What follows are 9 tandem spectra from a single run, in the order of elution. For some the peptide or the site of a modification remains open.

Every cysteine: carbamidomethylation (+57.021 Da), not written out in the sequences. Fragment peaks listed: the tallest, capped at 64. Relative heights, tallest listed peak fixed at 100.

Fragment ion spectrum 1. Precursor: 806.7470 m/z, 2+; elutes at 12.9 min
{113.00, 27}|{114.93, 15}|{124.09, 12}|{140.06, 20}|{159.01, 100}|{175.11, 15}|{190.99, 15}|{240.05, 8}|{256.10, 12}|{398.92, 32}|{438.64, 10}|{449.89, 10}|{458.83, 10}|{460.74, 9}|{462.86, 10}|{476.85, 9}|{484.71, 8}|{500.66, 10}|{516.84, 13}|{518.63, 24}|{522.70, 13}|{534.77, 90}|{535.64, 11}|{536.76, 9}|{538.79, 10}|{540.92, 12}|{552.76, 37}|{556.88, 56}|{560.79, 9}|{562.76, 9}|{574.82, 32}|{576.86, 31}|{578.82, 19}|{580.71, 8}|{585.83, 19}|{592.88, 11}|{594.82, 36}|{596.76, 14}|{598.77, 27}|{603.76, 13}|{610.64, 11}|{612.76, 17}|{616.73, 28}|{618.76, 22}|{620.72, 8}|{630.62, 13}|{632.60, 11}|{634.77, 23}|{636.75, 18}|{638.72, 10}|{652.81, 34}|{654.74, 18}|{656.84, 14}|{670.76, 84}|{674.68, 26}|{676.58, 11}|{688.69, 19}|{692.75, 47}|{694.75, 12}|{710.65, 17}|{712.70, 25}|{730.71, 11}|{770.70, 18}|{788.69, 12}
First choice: no peptide assigned

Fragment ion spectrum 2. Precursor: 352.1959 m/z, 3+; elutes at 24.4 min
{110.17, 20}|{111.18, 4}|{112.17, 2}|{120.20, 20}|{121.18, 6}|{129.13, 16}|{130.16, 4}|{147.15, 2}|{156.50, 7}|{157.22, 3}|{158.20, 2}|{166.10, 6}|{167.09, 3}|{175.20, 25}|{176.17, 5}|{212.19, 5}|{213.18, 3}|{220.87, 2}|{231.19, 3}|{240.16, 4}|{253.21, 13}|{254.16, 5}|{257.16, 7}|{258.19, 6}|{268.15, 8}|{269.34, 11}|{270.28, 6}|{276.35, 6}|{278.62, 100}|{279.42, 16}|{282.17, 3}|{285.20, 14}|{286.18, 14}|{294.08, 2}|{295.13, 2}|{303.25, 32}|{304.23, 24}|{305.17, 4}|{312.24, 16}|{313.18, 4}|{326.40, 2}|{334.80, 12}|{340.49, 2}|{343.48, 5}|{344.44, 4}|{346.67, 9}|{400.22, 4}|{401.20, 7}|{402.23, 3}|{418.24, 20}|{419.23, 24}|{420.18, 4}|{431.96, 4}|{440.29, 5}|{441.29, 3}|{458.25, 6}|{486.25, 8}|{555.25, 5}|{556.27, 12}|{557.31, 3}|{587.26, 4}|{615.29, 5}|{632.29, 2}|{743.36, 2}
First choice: LRSEEKHR, 80% / other, 20%
Assigned peaks:
{110.17, 20} = H immonium|{111.18, 4} = ?|{112.17, 2} = ?|{120.20, 20} = ?|{121.18, 6} = ?|{129.13, 16} = ?|{130.16, 4} = ?|{147.15, 2} = ?|{156.50, 7} = ?|{157.22, 3} = ?|{158.20, 2} = ?|{166.10, 6} = ?|{167.09, 3} = ?|{175.20, 25} = y1|{176.17, 5} = ?|{212.19, 5} = ?|{213.18, 3} = ?|{220.87, 2} = ?|{231.19, 3} = ?|{240.16, 4} = ?|{253.21, 13} = b2-17|{254.16, 5} = ?|{257.16, 7} = ?|{258.19, 6} = ?|{268.15, 8} = ?|{269.34, 11} = ?|{270.28, 6} = ?|{276.35, 6} = ?|{278.62, 100} = ?|{279.42, 16} = ?|{282.17, 3} = ?|{285.20, 14} = y4^2+|{286.18, 14} = ?|{294.08, 2} = ?|{295.13, 2} = ?|{303.25, 32} = ?|{304.23, 24} = ?|{305.17, 4} = ?|{312.24, 16} = y2|{313.18, 4} = ?|{326.40, 2} = ?|{334.80, 12} = ?|{340.49, 2} = ?|{343.48, 5} = ?|{344.44, 4} = ?|{346.67, 9} = ?|{400.22, 4} = ?|{401.20, 7} = ?|{402.23, 3} = ?|{418.24, 20} = ?|{419.23, 24} = ?|{420.18, 4} = ?|{431.96, 4} = ?|{440.29, 5} = y3|{441.29, 3} = ?|{458.25, 6} = ?|{486.25, 8} = b4|{555.25, 5} = ?|{556.27, 12} = ?|{557.31, 3} = ?|{587.26, 4} = ?|{615.29, 5} = b5|{632.29, 2} = ?|{743.36, 2} = b6

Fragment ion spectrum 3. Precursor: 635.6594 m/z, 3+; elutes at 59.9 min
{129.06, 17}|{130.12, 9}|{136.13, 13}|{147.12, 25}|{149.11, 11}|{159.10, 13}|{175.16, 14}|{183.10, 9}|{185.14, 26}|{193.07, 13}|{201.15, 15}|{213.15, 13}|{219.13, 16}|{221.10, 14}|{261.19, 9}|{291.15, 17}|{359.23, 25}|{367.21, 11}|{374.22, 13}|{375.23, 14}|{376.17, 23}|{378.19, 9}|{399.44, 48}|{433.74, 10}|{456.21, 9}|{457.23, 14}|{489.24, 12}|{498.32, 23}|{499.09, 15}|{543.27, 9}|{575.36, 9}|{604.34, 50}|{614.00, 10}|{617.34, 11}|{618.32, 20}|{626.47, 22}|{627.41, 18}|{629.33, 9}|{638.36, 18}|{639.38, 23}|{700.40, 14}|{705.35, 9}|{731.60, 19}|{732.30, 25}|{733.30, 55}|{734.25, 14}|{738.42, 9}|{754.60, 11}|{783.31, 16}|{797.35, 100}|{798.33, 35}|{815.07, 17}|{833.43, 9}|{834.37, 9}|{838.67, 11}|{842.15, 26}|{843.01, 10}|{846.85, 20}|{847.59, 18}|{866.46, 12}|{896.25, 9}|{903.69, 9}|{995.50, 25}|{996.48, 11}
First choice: VLSRPNAQELPSM[+15.9949]YQR, 95%
Elemental formula: C81H133N25O26S; Calculated monoisotopic mass: 1903.9574 Da; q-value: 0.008; Protein match: Prohibitin-2 (Phb2, O35129); Order not fixed by the main ion series: S3-R4, P5-A7, S12-Q15
Assigned peaks:
{129.06, 17} = ?|{130.12, 9} = ?|{136.13, 13} = Y immonium|{147.12, 25} = ?|{149.11, 11} = ?|{159.10, 13} = ?|{175.16, 14} = y1|{183.10, 9} = ?|{185.14, 26} = a2|{193.07, 13} = ?|{201.15, 15} = ?|{213.15, 13} = b2|{219.13, 16} = ?|{221.10, 14} = ?|{261.19, 9} = ?|{291.15, 17} = ?|{359.23, 25} = ?|{367.21, 11} = ?|{374.22, 13} = ?|{375.23, 14} = ?|{376.17, 23} = ?|{378.19, 9} = ?|{399.44, 48} = y6^2+|{433.74, 10} = b8^2+|{456.21, 9} = b4|{457.23, 14} = ?|{489.24, 12} = ?|{498.32, 23} = b9^2+|{499.09, 15} = ?|{543.27, 9} = ?|{575.36, 9} = ?|{604.34, 50} = ?|{614.00, 10} = ?|{617.34, 11} = ?|{618.32, 20} = ?|{626.47, 22} = ?|{627.41, 18} = ?|{629.33, 9} = ?|{638.36, 18} = ?|{639.38, 23} = ?|{700.40, 14} = y5|{705.35, 9} = ?|{731.60, 19} = ?|{732.30, 25} = ?|{733.30, 55} = ?|{734.25, 14} = ?|{738.42, 9} = b7|{754.60, 11} = ?|{783.31, 16} = ?|{797.35, 100} = y6|{798.33, 35} = y6 iso1|{815.07, 17} = ?|{833.43, 9} = ?|{834.37, 9} = ?|{838.67, 11} = ?|{842.15, 26} = ?|{843.01, 10} = ?|{846.85, 20} = y14^2+|{847.59, 18} = ?|{866.46, 12} = b8|{896.25, 9} = ?|{903.69, 9} = y15^2+|{995.50, 25} = b9|{996.48, 11} = b9 iso1

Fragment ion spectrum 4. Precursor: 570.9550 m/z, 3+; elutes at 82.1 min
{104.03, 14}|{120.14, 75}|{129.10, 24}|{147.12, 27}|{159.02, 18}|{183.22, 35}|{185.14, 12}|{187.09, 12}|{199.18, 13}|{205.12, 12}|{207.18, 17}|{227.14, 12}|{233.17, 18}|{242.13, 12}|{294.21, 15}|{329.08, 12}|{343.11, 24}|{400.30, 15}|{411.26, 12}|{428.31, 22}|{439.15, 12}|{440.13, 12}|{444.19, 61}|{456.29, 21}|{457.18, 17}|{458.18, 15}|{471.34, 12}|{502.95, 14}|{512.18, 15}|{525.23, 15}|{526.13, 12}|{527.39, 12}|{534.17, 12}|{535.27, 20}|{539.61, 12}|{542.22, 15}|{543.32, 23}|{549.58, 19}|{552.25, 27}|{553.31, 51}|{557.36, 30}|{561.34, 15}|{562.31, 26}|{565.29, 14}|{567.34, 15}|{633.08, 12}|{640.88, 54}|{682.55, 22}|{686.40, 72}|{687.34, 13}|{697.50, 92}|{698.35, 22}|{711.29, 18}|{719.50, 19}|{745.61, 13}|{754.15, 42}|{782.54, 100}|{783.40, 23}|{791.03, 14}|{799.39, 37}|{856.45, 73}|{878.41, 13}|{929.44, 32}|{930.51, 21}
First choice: FGIIMRDPQTEEFK, 98%
Elemental formula: C77H119N19O23S; Calculated monoisotopic mass: 1709.8447 Da; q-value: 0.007; Protein match: 17S U2 SnRNP complex component HTATSF1 (Htatsf1, Q8BGC0); Order not fixed by the main ion series: R6-D7, P8-T10
Assigned peaks:
{104.03, 14} = M immonium|{120.14, 75} = F immonium|{129.10, 24} = y1-18|{147.12, 27} = y1|{159.02, 18} = ?|{183.22, 35} = ?|{185.14, 12} = ?|{187.09, 12} = b2-18|{199.18, 13} = ?|{205.12, 12} = b2|{207.18, 17} = ?|{227.14, 12} = ?|{233.17, 18} = ?|{242.13, 12} = ?|{294.21, 15} = y2|{329.08, 12} = ?|{343.11, 24} = ?|{400.30, 15} = ?|{411.26, 12} = ?|{428.31, 22} = ?|{439.15, 12} = ?|{440.13, 12} = ?|{444.19, 61} = ?|{456.29, 21} = ?|{457.18, 17} = ?|{458.18, 15} = ?|{471.34, 12} = ?|{502.95, 14} = ?|{512.18, 15} = ?|{525.23, 15} = ?|{526.13, 12} = ?|{527.39, 12} = ?|{534.17, 12} = ?|{535.27, 20} = y4-17|{539.61, 12} = ?|{542.22, 15} = ?|{543.32, 23} = ?|{549.58, 19} = ?|{552.25, 27} = y4|{553.31, 51} = ?|{557.36, 30} = ?|{561.34, 15} = ?|{562.31, 26} = b5|{565.29, 14} = parent-18^3+|{567.34, 15} = ?|{633.08, 12} = ?|{640.88, 54} = y10^2+|{682.55, 22} = ?|{686.40, 72} = ?|{687.34, 13} = ?|{697.50, 92} = y11^2+|{698.35, 22} = ?|{711.29, 18} = ?|{719.50, 19} = ?|{745.61, 13} = ?|{754.15, 42} = y12^2+|{782.54, 100} = y13^2+|{783.40, 23} = ?|{791.03, 14} = ?|{799.39, 37} = ?|{856.45, 73} = ?|{878.41, 13} = y7|{929.44, 32} = ?|{930.51, 21} = ?

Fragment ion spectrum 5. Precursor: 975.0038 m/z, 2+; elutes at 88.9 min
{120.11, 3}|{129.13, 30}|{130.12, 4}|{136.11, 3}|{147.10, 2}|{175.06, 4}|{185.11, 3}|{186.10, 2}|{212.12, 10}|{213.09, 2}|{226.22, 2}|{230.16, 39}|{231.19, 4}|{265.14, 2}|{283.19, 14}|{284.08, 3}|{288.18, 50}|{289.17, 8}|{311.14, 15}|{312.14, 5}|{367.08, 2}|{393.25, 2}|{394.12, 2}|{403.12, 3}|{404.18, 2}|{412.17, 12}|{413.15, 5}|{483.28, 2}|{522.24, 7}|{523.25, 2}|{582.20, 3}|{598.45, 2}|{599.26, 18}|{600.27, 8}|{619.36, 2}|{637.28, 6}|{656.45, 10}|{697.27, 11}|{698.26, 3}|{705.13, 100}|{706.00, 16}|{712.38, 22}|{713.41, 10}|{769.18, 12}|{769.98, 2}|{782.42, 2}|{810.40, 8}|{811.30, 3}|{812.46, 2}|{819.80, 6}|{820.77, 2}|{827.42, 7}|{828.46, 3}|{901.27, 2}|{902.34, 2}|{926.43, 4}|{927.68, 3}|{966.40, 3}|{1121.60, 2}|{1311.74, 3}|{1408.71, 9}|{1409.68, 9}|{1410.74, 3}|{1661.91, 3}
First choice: no peptide assigned

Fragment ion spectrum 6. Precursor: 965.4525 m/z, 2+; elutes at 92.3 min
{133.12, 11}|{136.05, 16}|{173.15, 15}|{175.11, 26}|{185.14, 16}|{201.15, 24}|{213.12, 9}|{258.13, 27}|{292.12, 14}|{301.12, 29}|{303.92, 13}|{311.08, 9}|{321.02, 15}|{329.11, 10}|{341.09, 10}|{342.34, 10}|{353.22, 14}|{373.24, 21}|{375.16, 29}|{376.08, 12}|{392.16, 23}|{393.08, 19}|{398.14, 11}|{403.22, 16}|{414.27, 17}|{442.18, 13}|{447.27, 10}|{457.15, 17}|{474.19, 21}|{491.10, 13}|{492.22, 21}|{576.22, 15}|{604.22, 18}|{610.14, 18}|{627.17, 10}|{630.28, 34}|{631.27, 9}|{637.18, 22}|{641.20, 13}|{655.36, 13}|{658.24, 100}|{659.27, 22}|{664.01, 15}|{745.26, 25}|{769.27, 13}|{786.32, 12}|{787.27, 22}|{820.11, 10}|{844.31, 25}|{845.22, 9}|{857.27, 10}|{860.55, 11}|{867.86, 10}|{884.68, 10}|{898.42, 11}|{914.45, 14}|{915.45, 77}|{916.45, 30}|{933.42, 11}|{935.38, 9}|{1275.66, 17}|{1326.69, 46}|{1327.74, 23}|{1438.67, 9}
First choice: not identified

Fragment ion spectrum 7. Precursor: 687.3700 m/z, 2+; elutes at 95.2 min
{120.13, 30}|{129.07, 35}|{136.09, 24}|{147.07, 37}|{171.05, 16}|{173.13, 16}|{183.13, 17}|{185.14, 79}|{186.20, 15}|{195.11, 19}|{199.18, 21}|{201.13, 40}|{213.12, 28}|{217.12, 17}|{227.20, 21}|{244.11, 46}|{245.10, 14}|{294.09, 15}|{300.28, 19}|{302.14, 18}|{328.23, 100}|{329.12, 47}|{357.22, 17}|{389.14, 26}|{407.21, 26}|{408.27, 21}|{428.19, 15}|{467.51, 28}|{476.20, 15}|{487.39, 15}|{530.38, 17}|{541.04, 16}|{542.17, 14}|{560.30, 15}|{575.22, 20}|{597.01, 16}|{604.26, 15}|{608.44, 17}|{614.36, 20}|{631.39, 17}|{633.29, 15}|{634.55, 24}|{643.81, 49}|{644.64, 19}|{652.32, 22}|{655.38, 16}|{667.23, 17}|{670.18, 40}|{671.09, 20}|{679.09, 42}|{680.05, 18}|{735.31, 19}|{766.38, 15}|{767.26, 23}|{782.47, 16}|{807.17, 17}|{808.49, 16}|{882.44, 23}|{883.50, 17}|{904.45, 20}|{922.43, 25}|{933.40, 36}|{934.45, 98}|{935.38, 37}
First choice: unknown

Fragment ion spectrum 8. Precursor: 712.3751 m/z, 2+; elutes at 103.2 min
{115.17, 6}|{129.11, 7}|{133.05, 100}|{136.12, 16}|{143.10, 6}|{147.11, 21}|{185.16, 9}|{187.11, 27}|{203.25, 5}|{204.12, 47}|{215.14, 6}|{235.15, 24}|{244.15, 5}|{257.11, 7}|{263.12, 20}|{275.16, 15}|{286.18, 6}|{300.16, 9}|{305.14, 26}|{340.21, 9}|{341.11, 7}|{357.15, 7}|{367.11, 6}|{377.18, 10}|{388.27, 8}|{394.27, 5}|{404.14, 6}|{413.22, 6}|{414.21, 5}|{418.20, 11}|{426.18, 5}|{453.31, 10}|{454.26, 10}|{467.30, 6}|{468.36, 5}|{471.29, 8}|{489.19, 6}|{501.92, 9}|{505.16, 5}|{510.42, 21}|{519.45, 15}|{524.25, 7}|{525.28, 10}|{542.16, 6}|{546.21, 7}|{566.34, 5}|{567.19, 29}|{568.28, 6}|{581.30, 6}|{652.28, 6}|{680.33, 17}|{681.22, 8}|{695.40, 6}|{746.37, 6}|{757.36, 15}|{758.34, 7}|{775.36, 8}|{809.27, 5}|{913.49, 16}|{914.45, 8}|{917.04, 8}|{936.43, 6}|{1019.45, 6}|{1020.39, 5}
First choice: no confident match

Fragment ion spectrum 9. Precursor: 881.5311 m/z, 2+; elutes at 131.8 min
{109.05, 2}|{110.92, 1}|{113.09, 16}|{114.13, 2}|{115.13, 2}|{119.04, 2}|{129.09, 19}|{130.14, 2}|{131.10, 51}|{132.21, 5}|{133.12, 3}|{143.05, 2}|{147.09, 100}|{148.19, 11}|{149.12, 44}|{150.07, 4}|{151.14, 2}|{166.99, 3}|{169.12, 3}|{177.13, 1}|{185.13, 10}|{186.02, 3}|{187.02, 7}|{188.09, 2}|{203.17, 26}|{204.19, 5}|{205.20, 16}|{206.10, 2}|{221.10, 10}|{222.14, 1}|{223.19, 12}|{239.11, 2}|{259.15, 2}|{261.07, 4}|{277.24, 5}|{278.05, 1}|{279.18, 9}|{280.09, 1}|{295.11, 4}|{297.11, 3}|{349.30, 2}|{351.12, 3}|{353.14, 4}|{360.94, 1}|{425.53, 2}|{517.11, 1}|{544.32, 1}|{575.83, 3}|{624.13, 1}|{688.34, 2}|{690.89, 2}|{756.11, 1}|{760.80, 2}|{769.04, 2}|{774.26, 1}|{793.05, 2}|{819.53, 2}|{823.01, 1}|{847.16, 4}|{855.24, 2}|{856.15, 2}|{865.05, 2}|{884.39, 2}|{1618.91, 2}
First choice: no reliable match

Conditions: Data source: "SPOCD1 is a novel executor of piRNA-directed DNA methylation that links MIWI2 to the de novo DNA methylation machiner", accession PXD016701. Species: Mus musculus. Conditions of this sample: material: foetal testis; time: embryonic day 16.5; genotype: wild type; treatment: benzonase; extract: anti-HA immunoprecipitation. Cleavage enzyme: trypsin. Precursors were fragmented using HCD; instrument: Orbitrap Fusion Lumos. Expect fragment mass errors of up to 0.5 m/z.